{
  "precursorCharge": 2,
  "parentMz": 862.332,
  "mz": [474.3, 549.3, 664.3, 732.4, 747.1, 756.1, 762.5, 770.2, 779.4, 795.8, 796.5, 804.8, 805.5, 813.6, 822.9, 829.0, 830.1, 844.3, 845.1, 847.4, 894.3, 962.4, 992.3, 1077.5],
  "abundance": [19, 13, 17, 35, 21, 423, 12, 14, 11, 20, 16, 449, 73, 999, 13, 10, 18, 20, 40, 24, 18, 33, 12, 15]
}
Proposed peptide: DHRAS(+79.97)DDDEEGEIR 0.90
Mods: phosphorylation on S5
Formula: C63H99N22O33P
Backbone bonds with an ion: 5 of 13
Order not fixed by the main ion series: H2-D6, G11-R14
Fragment ions: y4+ (474.3), b5-H3PO4+ (549.3), b6-H3PO4+ (664.3), y6+ (732.4), y13-H3PO4++ (756.1), b7-H3PO4+ (779.4), y13++ (804.8), precursor-H3PO4++ (813.6), y7+ (847.4), b8-H3PO4+ (894.3), y8+ (962.4), b8+ (992.3)

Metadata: The sample is from Arabidopsis thaliana. The study asks how blue light activates the plasma membrane H+-ATPase in Arabidopsis guard cells. Guard cell protoplasts pre-illuminated with red light were given a blue light pulse and sampled before and at timepoints after the pulse for phosphoproteome analysis. Site-directed mutants of AHA1 phosphosites were used to test function. Sample conditions: material: guard cell protoplasts; extract: phosphopeptides (HAMMOC enrichment). The digestion used trypsin. Spectrometer: LTQ Orbitrap. Expect fragment mass errors of up to 0.5 m/z.